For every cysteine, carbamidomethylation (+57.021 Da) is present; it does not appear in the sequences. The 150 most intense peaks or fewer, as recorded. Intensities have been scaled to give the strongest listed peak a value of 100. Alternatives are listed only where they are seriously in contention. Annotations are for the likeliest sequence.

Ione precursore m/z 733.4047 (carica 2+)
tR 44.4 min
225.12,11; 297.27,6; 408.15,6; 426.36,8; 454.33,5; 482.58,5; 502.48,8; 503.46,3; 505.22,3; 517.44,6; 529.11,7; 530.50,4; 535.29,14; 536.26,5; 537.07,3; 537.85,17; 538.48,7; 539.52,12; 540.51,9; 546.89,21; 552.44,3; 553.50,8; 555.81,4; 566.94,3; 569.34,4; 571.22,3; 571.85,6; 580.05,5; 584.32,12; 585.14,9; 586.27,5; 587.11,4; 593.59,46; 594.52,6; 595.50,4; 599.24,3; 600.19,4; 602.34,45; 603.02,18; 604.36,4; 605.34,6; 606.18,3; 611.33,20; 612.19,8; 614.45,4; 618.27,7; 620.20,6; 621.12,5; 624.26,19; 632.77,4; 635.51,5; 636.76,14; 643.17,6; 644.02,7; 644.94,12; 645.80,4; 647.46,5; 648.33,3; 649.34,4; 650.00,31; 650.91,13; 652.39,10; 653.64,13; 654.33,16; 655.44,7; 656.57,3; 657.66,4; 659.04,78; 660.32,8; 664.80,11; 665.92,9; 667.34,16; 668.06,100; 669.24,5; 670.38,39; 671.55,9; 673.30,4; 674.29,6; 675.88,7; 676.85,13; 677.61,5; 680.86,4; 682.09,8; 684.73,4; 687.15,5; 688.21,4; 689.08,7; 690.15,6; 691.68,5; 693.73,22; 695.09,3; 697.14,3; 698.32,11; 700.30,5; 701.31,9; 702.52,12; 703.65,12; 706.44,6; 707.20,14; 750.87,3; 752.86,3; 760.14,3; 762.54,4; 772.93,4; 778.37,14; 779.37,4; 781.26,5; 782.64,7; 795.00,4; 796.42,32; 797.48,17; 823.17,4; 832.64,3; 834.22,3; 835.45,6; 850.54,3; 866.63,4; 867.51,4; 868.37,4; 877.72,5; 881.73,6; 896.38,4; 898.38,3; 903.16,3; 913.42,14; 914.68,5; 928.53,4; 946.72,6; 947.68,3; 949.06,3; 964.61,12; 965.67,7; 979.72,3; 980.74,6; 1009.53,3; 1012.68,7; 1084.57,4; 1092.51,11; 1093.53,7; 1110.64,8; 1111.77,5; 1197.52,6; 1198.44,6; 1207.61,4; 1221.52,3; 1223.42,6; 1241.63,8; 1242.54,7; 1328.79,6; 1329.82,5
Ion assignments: 502.48: y4 | 670.38: y6 +PA | 913.42: y8 +NE | 1241.63: y11 +TKV | 1328.79: y12 +S | 664.80: y12++ | 225.12: b2 +HS | 454.33: b4 +TK | 667.34: b6 +VN | 796.42: b7 +E | 964.61: b9 +PA | 1092.51: b10 +K | 546.89: b10++ | 1221.52: b11 +E | 611.33: b11++ | 668.06: b12++ +L | 652.39: y6-H2O | 535.29: b5-H2O | 649.34: b6-H2O | 778.37: b7-H2O | 659.04: b12-H2O++ | 503.46: y4 iso1 | 671.55: y6 iso1 | 797.48: b7 iso1 | 965.67: b9 iso1 | 1093.53: b10 iso1 | 1242.54: y11 iso1 | 1329.82: y12 iso1
Call: HSTKVNEPAKELL
Estimated confidence: 99%
Mods: none
Precursor mass error: +0.8 ppm
Backbone bonds with an ion: 10 of 12
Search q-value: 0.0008

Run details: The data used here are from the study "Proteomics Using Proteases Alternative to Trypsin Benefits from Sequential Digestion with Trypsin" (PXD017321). The sample derives from Schizosaccharomyces pombe OY26. Recorded for this sample: strain: oy26; material: whole cell lysate; extract: in-gel digest with AspN. Peptides were generated by digestion with Asp-N. Measured on LTQ Orbitrap Elite (CID). Fragment tolerance: 0.5 m/z.